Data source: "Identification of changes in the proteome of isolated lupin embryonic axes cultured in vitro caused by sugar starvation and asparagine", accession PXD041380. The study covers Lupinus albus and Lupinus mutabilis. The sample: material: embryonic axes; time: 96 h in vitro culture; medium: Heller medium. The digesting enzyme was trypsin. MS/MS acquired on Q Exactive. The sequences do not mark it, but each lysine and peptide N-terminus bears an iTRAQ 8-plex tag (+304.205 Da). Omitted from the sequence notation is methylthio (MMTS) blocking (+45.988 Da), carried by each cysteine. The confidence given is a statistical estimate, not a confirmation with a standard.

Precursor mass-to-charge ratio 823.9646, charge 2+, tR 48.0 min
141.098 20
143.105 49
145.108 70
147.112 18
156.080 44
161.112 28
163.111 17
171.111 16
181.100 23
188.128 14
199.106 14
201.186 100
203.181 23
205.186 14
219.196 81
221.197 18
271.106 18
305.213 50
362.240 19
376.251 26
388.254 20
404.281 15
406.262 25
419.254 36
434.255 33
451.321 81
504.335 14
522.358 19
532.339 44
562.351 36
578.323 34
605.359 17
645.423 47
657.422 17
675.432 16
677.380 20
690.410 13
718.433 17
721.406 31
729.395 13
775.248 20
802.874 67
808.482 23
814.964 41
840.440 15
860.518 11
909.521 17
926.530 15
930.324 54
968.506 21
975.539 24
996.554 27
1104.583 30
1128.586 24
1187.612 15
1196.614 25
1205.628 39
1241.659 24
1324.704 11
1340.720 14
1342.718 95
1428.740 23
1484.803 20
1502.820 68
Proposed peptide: TLSDQFEAK
Confidence: fairly confident, 90%
Modified residues: only the fixed ones
Theoretical neutral mass: 1645.9137 Da
Precursor error: +0.6 ppm
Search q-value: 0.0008
Precursor neutral mass: 1645.915 Da
Ion assignments: 305.213 intact tag, 406.262 b1, 451.321 y1, 522.358 y2, 721.406 b4, 814.964 p-18^2+, 926.530 y5, 1128.586 y7, 1196.614 b8
Probably co-isolated: NLISQDETPTASTTQQK [z=3] - 532.339 b2, 645.423 b3, 808.482 y4, 860.518 b5, 975.539 b6, 1104.583 b7, 1205.628 b8